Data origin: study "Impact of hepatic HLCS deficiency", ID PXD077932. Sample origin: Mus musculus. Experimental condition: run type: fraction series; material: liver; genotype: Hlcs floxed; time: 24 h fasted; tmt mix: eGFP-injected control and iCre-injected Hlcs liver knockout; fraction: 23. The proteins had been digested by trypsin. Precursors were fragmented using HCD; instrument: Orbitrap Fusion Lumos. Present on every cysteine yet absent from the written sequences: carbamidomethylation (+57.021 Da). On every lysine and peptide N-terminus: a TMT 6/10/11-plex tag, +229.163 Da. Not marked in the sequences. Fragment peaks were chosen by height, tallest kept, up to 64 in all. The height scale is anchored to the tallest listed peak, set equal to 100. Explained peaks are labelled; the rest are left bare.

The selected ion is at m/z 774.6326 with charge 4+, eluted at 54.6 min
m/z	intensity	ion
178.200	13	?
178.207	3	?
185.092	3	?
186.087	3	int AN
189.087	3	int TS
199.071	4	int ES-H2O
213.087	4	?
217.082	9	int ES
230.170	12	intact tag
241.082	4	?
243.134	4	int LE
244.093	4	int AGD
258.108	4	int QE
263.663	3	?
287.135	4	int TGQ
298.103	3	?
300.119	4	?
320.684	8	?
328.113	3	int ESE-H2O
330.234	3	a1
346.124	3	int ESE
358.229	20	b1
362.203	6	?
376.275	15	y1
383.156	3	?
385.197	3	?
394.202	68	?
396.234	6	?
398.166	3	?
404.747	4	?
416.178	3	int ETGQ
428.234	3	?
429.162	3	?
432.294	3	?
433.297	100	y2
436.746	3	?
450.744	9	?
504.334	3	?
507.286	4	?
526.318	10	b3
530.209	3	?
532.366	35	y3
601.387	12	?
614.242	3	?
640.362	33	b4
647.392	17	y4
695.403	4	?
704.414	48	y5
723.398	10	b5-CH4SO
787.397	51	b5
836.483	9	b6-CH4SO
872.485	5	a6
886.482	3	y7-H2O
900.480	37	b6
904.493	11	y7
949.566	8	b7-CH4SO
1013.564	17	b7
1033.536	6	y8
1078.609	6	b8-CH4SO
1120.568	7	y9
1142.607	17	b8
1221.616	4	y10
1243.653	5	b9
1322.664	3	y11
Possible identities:
  QPANM[Oxidation]ILETGQESETTSEEAGDVGK 99%
Chemical formula: C122[13C]8H213N31[15N]2O51S
Calculated mass: 3094.5018 Da
Error: -0.2 ppm
Explained intensity: 74%
Backbone bonds with an ion: 18 of 24
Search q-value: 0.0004